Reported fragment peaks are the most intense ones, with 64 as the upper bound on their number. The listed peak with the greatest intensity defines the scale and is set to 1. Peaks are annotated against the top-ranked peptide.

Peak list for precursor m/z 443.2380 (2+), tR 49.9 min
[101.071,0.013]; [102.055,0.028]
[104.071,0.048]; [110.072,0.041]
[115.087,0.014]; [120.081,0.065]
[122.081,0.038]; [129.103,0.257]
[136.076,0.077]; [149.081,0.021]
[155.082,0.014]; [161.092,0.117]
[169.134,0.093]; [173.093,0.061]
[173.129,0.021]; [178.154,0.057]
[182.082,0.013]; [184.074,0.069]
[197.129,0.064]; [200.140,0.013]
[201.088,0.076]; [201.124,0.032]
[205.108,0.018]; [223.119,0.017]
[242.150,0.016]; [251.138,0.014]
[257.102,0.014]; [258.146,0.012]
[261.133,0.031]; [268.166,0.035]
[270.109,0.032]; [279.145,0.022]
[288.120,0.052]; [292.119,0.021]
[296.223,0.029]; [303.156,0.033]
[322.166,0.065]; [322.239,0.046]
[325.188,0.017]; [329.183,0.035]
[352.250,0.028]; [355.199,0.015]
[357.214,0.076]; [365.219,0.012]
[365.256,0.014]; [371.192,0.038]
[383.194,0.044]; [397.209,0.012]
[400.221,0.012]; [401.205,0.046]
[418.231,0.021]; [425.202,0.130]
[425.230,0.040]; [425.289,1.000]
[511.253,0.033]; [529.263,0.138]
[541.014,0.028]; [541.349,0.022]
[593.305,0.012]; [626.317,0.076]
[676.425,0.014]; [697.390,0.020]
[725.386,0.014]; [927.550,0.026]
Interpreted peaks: 161.092 = y2+ +AA; 357.214 = y4+ +PV; 201.088 = b2+ +AE; 288.120 = b3+ +S; 401.205 = b4+ +L; 529.263 = b5+ +Q; 626.317 = b6+ +P; 725.386 = b7+ +V; 242.150 = y3-H2O+; 270.109 = b3-H2O+; 383.194 = b4-H2O+; 511.253 = b5-H2O+; 173.093 = a2+; 697.390 = a7+; 268.166 = int(PVA); 325.188 = int(QPV); 329.183 = int(SLQ); 101.071 = imm Q; 102.055 = imm E
Top candidate: AESLQPVAA, probability 0.99
Molecular formula: C38H64N10O14; Theoretical neutral mass: 884.4603 Da; Precursor error: +1.2 ppm; Matched intensity: 26%; Cleavages seen: 6 of 8; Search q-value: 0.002; Precursor neutral mass: 884.461 Da; Stretches of unproven order: A1-E2

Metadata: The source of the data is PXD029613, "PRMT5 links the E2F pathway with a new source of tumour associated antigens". The analysed material came from Homo sapiens. HLA class I complexes immunoprecipitated with W6/32 antibody, eluted with acetic acid, peptides separated on ProSwift RP-1S into two pooled fractions (even/odd), label-free, Orbitrap Fusion Lumos. The sample: strain: HCT116; material: colon cancer cells. Proteolytic digestion was not part of the sample preparation. MS used: Orbitrap Fusion Lumos.